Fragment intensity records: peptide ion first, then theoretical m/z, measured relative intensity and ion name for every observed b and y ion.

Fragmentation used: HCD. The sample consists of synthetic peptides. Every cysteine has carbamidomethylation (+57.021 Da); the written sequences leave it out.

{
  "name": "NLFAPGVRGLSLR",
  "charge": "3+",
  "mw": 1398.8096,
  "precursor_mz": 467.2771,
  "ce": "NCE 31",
  "ms2": [[175.119,57,"y1+"],[228.134,67,"b2+"],[288.203,4,"y2+"],[375.203,28,"b3+"],[429.269,21,"y8++"],[477.796,244,"y9++"],[513.314,302,"y10++"],[545.341,11,"y5+"],[586.849,1000,"y11++"],[643.391,34,"y12++"]]
}

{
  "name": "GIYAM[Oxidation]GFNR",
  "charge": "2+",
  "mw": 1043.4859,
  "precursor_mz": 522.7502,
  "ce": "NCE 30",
  "ms2": [[171.113,239,"b2+"],[175.119,88,"y1+"],[289.162,163,"y2+"],[320.647,149,"y5++"],[334.176,289,"b3+"],[356.166,145,"y6++"],[405.213,69,"b4+"],[436.230,69,"y3+"],[437.697,472,"y7++"],[493.252,810,"y4+"],[552.249,11,"b5+"],[640.287,852,"y5+"],[711.324,1000,"y6+"],[874.388,858,"y7+"]]
}

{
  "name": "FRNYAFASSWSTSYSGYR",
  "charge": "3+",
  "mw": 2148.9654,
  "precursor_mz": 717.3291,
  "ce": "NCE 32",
  "ms2": [[175.119,835,"y1+"],[338.182,93,"y2+"],[395.204,170,"y3+"],[418.220,93,"b3+"],[482.236,333,"y4+"],[645.299,421,"y5+"],[652.320,297,"b5+"],[732.331,490,"y6+"],[799.389,296,"b6+"],[833.379,656,"y7+"],[870.426,295,"b7+"],[920.411,1000,"y8+"],[957.458,273,"b8+"],[1001.956,106,"y17++"],[1044.490,510,"b9+"],[1106.490,188,"y9+"]]
}